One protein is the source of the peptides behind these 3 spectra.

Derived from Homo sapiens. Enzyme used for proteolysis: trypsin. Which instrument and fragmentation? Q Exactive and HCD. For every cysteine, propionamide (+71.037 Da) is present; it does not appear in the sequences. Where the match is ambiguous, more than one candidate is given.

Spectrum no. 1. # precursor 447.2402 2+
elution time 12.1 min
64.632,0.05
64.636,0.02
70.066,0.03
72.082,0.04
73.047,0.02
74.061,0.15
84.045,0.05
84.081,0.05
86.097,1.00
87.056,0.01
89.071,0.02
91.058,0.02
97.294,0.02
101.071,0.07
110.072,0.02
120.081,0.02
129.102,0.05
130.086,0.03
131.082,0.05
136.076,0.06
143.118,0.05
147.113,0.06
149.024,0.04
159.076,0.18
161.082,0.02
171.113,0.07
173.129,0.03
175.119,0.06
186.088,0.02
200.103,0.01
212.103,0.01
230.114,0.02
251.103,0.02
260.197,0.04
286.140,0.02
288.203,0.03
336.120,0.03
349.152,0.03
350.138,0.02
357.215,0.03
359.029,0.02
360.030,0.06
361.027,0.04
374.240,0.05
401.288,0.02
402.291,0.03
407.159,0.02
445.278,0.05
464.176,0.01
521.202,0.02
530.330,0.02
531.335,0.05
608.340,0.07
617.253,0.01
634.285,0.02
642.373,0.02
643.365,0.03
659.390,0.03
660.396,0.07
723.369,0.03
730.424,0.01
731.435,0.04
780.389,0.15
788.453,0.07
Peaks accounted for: [(147.113, "y1"), (260.197, "y2"), (374.240, "y3"), (445.278, "y4"), (608.340, "y5"), (723.369, "y6"), (780.389, "y7"), (171.113, "b2"), (286.140, "b3"), (634.285, "b6"), (129.102, "y1-18"), (130.086, "y1-17"), (357.215, "y3-17"), (617.253, "b6-17"), (143.118, "a2"), (186.088, "int(AN)"), (336.120, "int(GDY)"), (349.152, "int(YAN)"), (350.138, "int(DYA)"), (407.159, "int(GDYA)"), (464.176, "int(DYAN)"), (84.081, "imm(K-17)"), (86.097, "imm(L/I)"), (87.056, "imm(N)"), (136.076, "imm(Y)")]
Putative IDs:
1) LGDYANLK: 99%

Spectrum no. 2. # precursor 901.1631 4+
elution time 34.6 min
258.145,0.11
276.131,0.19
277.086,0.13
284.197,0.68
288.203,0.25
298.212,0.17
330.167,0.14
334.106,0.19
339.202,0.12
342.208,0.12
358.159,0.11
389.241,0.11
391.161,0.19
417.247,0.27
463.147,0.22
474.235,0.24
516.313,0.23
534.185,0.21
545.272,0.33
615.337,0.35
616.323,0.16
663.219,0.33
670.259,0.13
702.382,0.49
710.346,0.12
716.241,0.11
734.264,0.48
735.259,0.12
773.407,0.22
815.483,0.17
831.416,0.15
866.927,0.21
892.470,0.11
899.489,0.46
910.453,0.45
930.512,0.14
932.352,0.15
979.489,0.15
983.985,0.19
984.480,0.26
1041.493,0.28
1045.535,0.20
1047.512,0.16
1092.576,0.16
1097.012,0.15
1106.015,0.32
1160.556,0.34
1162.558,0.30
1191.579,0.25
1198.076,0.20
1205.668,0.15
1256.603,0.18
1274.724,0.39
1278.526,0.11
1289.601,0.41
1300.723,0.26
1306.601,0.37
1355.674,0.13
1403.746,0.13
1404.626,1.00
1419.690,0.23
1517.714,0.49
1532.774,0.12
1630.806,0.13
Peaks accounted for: [(389.241, "y3"), (615.337, "y5"), (773.407, "y7"), (910.453, "y8"), (1047.512, "y9"), (1191.579, "y11"), (1306.601, "y12"), (1419.690, "y13"), (710.346, "y13^2"), (1532.774, "y14"), (831.416, "y15^2"), (866.927, "y16^2"), (983.985, "y18^2"), (1041.493, "y19^2"), (1106.015, "y20^2"), (1162.558, "y21^2"), (1198.076, "y22^2"), (334.106, "b3"), (463.147, "b4"), (534.185, "b5"), (663.219, "b6"), (734.264, "b7"), (932.352, "b9"), (1278.526, "b12"), (258.145, "y2-18"), (892.470, "y8-18"), (1289.601, "y12-17"), (1097.012, "y20-18^2"), (277.086, "int(M[Oxidation]E)"), (358.159, "int(LED)"), (474.235, "int(PTFQ)"), (545.272, "int(PTFQA)"), (984.480, "y18^2 iso1")]
Putative IDs:
1) ADM[Oxidation]EAEAPTFQALEDFSAELIDSGHHASPEIEK: 99%
Apparently also in the isolation window: AVLLDEDDDLWVELR [z=2] - b3 284.197, y2 288.203, y3 417.247, y4 516.313, y8 1045.535, y9 1160.556, y11 1404.626, y12 1517.714, y13 1630.806

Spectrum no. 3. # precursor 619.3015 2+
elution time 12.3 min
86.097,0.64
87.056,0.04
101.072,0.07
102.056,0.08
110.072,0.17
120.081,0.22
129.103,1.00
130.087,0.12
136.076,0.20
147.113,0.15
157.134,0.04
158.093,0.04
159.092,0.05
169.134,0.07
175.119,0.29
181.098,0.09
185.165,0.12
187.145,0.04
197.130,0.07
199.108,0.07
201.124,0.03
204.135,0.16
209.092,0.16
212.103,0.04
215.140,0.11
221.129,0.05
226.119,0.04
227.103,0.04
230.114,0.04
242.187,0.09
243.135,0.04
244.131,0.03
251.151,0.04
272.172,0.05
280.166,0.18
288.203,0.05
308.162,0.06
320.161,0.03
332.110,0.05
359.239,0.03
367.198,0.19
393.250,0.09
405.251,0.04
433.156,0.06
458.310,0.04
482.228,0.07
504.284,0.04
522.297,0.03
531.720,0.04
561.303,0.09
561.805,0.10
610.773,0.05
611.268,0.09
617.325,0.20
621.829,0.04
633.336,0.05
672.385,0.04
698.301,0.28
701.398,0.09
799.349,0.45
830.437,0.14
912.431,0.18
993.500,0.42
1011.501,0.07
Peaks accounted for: [(147.113, "y1"), (204.135, "y2"), (367.198, "y3"), (482.228, "y4"), (611.268, "y5"), (698.301, "y6"), (799.349, "y7"), (912.431, "y8"), (1011.501, "y9"), (227.103, "b2"), (129.103, "y1-18"), (130.087, "y1-17"), (209.092, "b2-18"), (308.162, "b3-18"), (522.297, "b5-18"), (102.056, "a1"), (199.108, "a2"), (169.134, "int(PV-28)"), (187.145, "int(LT-28)"), (197.130, "int(PV)"), (215.140, "int(LT)"), (332.110, "int(SED)"), (433.156, "int(TSED)"), (86.097, "imm(L/I)"), (136.076, "imm(Y)")]
Putative IDs:
1) EPVLTSEDYGK: 99%

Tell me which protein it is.
Spectrin alpha chain, erythrocytic 1 (SPTA1, P02549).